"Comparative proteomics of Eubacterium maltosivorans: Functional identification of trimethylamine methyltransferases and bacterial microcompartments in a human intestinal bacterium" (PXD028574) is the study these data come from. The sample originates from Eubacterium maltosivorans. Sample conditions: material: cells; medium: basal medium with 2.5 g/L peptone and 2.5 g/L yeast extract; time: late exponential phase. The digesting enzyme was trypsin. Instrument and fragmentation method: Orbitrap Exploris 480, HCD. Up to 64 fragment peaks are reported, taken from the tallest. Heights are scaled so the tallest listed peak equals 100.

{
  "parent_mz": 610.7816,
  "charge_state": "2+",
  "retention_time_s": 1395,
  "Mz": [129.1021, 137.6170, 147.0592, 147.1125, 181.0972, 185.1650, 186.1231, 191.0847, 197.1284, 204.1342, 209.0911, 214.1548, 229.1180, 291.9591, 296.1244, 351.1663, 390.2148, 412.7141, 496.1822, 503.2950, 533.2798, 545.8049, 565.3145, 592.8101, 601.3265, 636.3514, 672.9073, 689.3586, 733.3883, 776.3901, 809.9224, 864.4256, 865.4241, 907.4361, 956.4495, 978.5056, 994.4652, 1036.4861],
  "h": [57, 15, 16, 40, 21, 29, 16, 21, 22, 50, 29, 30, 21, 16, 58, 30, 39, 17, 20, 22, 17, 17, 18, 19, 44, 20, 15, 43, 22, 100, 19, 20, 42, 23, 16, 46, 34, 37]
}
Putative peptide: EPSMSGELWGK
P(correct): 0.99
Modified residues: none; Calculated mass: 1219.5543 Da; Precursor mass error: -4.6 ppm; Explained intensity: 46%; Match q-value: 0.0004; Organism: Eubacterium maltosivorans; Measured neutral mass: 1219.549 Da; Stretches of unproven order: E1-P2, G6-E7
Peak identities: 776.3901 = y7+, 296.1244 = b3-H2O+, 129.1021 = y1-H2O+, 204.1342 = y2+, 689.3586 = y6+, 147.1125 = y1+, 390.2148 = y3+, 994.4652 = y9+, 209.0911 = b2-H2O+, 907.4361 = y8+, 503.2950 = y4+, 186.1231 = y2-H2O+